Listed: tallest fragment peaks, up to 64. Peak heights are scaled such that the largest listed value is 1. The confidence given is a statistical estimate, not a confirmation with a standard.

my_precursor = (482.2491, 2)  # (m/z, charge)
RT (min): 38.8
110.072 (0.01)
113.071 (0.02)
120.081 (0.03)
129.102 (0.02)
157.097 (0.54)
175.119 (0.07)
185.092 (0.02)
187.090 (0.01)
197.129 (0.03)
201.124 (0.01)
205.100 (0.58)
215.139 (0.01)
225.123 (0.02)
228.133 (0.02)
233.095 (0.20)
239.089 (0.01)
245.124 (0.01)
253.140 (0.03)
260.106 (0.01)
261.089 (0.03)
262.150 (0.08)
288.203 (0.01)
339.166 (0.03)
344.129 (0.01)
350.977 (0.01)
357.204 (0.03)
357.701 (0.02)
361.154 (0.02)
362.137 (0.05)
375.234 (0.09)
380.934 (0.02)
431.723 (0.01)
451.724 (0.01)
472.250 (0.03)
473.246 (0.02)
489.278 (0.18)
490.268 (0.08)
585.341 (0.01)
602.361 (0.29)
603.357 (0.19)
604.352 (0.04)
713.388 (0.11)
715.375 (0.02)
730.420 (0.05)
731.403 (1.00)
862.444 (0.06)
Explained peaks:
175.119 → y1
201.124 → int LS
205.100 → a2
228.133 → int LN
233.095 → b2
245.124 → y2-NH3
261.089 → int MQ(+0.98)
262.150 → y2
344.129 → b3-H2O
357.204 → y6-H2O 2+
362.137 → b3
375.234 → y3
431.723 → y7 2+
472.250 → y4-NH3
473.246 → parent-H2O 2+
489.278 → y4
602.361 → y5
713.388 → y6-H2O
731.403 → y6
862.444 → y7
Potential peptides: {"TMQ(+0.98)LNLSR": "99%"}
Calculated monoisotopic mass: 962.4855 Da; Share of listed intensity explained: 69%; Backbone bonds with an ion: 7 of 7; Organism: Homo sapiens

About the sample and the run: The sample derives from Homo sapiens. For digestion, trypsin was used. Frag. method: HCD.